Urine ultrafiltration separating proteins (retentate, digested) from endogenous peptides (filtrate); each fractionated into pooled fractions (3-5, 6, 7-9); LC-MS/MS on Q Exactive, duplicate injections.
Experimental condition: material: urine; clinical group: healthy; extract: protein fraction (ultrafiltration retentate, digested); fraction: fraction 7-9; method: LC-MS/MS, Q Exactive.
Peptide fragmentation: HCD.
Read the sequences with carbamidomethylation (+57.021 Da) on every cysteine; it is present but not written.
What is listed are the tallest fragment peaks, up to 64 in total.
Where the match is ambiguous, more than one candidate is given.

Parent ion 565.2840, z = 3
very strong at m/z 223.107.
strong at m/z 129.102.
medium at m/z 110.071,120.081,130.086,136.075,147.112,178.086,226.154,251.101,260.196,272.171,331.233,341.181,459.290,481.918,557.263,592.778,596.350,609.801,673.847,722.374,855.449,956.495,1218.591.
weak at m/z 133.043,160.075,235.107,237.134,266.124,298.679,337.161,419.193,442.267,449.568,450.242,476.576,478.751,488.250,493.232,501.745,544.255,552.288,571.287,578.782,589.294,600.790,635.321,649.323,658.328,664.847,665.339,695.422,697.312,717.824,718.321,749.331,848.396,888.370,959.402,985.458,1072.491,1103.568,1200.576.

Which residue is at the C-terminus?
K (lysine).

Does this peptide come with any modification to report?
The answer is no.

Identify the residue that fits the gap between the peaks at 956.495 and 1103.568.
A gap of 147.073 fits phenylalanine (F), residue mass 147.068.

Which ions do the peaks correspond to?
  110.07 imm(H)
  120.08 imm(F)
  129.10 y1-H2O
  130.09 y1-NH3
  133.04 imm(C(cam))
  136.08 imm(Y)
  147.11 y1
  223.11 a2
  226.15 int. PK
  237.13 int. VH
  251.10 b2
  260.20 y2
  266.12 int. HQ
  298.68 y5++
  331.23 y3
  337.16 int. HQA
  341.18 int. PKD
  442.27 y4-NH3
  449.57 y11+++
  450.24 int. HQAL
  459.29 y4
  478.75 y8++
  481.92 y12+++
  488.25 int. PKDF
  552.29 y9++
  589.29 int. PKDFT
  596.35 y5
  600.79 y10-H2O++
  609.80 y10++
  664.85 y11-H2O++
  665.34 y11-NH3++
  673.85 y11++
  695.42 y6
  717.82 b12++
  718.32 b12++ M+1
  722.37 y12++
  749.33 int. PKDFTC
  855.45 y7
  956.50 y8
  1103.57 y9
  1200.58 y10-H2O
  1218.59 y10

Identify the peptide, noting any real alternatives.
SYPKDFTCVHQALK (0.99)